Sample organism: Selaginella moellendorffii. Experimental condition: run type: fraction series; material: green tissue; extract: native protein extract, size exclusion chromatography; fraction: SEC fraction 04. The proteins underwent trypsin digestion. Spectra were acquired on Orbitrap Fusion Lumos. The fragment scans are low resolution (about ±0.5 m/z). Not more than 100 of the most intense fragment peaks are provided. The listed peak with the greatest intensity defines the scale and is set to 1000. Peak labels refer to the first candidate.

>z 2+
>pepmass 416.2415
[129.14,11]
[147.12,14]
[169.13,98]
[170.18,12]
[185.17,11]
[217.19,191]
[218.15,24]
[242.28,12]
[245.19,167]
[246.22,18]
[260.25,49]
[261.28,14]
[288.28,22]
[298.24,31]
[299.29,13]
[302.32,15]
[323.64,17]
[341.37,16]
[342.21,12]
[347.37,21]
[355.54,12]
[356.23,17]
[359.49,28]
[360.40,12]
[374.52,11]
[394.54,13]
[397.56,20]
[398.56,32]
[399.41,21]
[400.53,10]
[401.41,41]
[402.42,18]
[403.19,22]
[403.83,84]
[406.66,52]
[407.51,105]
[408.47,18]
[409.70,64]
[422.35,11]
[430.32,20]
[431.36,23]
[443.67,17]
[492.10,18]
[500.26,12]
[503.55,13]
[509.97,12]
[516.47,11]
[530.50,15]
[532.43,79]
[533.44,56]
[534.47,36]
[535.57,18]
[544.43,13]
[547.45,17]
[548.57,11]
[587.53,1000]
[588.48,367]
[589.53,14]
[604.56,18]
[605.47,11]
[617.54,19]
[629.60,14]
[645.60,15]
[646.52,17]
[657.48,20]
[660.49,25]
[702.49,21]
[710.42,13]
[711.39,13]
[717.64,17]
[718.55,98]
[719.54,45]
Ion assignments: 288.28 y2 +IR, 401.41 y3 +I, 587.53 y5 +GE, 718.55 y6 +M, 245.19 b2 +LM, 431.36 b4 +GE, 217.19 a2, 407.51 prec-H2O^2, 588.48 y5 M+1, 719.54 y6 M+1
Best hit: LMGEIIR, 75%; else LMGELLR, 20%
Leucine and isoleucine cannot be told apart here.
Precursor neutral mass: 830.468 Da